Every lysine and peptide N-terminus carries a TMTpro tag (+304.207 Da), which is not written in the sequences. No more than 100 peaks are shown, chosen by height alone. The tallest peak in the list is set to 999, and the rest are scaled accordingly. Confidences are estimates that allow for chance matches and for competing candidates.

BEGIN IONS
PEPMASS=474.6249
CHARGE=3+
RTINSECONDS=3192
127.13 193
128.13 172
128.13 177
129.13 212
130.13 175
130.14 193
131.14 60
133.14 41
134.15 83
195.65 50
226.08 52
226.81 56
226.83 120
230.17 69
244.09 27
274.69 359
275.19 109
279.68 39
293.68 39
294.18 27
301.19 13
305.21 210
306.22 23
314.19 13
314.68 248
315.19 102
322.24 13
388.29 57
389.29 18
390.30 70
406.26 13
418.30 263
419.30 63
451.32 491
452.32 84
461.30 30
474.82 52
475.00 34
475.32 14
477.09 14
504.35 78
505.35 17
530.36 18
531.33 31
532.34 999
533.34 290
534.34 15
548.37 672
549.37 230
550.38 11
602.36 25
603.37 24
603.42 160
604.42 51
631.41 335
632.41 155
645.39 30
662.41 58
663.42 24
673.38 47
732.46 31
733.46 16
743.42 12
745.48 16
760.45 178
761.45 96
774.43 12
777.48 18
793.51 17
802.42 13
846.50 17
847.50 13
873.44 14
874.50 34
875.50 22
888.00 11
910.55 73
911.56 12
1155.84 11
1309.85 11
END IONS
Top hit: LNVENPK [confident, 98%]
Theoretical neutral mass: 1420.8535 Da
Precursor error: -0.4 ppm
Explained intensity: 83%
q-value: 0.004
Measured neutral mass: 1420.853 Da
Residues whose order the peaks leave open: none
Labelled peaks: b(2) at 532.34, y(2) at 548.37, y(1) at 451.32, y(2)(2+) at 274.69, b(3) at 631.41, b(2)+i at 533.34, b(1) at 418.30, y(2)+i at 549.37, tag reporter at 129.13, intact tag at 305.21, tag reporter at 130.14, tag reporter at 127.13, b(4) at 760.45, tag reporter at 128.13, tag reporter at 130.13, tag reporter at 128.13, a(3) at 603.42, b(3)+i at 632.41, y(2)(2+)+i at 275.19, b(4)+i at 761.45, y(1)+i at 452.32, tag reporter at 134.15, a(2) at 504.35, a(1) at 390.30, b(1)+i at 419.30, tag reporter at 131.14, y(3) at 662.41, EN-H2O internal at 226.08, a(3)+i at 604.42, tag reporter at 133.14, b(5) at 874.50, a(4) at 732.46, y(3)-NH3 at 645.39, EN internal at 244.09, y(3)+i at 663.42, intact tag+i at 306.22, b(5)+i at 875.50, y(2)-H2O at 530.36, a(2)+i at 505.35, a(5) at 846.50, a(4)+i at 733.46, b(2)+2i at 534.34, a(5)+i at 847.50, b(4)-NH3 at 743.42, y(4)-NH3 at 774.43, y(2)+2i at 550.38

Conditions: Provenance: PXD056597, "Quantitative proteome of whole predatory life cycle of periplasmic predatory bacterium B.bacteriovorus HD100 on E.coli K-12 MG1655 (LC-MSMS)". Material from Bdellovibrio bacteriovorus HD100 was analysed. The digest was prepared with trypsin. The measurements were made on Orbitrap Fusion Lumos.